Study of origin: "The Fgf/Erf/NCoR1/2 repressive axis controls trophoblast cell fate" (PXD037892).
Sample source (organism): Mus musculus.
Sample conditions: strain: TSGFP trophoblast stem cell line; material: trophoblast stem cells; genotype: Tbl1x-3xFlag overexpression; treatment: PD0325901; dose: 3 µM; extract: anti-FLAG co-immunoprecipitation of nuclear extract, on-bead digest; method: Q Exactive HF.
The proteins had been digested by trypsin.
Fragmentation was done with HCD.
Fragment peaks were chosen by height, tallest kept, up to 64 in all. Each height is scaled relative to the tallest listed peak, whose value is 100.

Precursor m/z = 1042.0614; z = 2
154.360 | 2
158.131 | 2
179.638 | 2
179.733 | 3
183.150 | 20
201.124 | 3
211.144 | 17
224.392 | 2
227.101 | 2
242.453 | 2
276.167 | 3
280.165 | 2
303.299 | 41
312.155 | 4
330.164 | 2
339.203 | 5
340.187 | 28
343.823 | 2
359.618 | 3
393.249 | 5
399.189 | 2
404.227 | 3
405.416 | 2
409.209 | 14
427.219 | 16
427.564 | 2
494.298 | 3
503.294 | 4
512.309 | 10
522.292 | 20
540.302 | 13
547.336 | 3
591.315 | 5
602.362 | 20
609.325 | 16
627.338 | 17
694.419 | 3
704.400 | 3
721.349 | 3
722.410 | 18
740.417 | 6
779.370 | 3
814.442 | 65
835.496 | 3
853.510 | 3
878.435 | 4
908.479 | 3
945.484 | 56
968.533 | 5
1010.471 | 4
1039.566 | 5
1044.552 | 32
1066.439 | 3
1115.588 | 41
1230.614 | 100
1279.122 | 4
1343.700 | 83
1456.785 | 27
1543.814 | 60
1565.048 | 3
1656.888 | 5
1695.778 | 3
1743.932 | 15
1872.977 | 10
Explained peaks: 276.167 (y2 +TR); 404.227 (y3 +Q); 503.294 (y4 +V); 602.362 (y5 +V); 814.442 (y7 +PD); 945.484 (y8 +M); 1044.552 (y9 +V); 1115.588 (y10 +A); 1230.614 (y11 +D); 1343.700 (y12 +I); 1456.785 (y13 +L); 1543.814 (y14 +S); 1656.888 (y15 +L); 1743.932 (y16 +S); 1872.977 (y17 +E); 211.144 (b2 +PI); 340.187 (b3 +E); 427.219 (b4 +S); 540.302 (b5 +L); 627.338 (b6 +S); 740.417 (b7 +L); 853.510 (b8 +I); 968.533 (b9 +D); 1039.566 (b10 +A); 409.209 (b4-H2O); 522.292 (b5-H2O); 609.325 (b6-H2O); 722.410 (b7-H2O); 835.496 (b8-H2O); 183.150 (a2); 512.309 (a5); 201.124 (int. SL); 312.155 (int. PDV); 330.164 (int. IES)
Call: PIESLSLIDAVMPDVVQTR
Chance of being right: 99%
PTMs: none | Explained intensity: 85% | Bond coverage: 15 of 18 | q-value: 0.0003 | Precursor neutral mass: 2082.108 Da